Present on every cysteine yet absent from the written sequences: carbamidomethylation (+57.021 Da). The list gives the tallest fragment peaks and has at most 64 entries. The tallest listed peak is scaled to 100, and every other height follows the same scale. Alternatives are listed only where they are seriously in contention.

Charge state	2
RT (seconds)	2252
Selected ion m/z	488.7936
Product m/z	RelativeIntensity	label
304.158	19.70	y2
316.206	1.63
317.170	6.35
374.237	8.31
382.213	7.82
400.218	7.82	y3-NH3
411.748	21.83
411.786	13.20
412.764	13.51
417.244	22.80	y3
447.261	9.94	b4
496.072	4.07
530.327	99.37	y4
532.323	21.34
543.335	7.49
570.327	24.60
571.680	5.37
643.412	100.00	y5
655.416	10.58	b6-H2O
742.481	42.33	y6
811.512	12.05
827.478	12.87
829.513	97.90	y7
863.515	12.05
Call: FSVLLLER (99%)
Chemical formula: C46H77N11O12
Precursor error: -2.7 ppm
Share of listed intensity explained: 70%
Backbone bonds with an ion: 6 of 7
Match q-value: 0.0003
Residues whose order the peaks leave open: E7-R8

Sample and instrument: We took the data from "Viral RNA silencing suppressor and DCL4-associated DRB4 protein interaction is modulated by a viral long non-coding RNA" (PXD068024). Origin (species): Nicotiana benthamiana. Experimental condition: material: leaf; treatment: TurboID-EYFP-p14 (bait); extract: streptavidin enrichment of biotinylated proteins; dose: 200 µM biotin; time: 40 h post-infiltration plus 6 h biotin; method: timsTOF Pro 2, DDA. Digest: trypsin.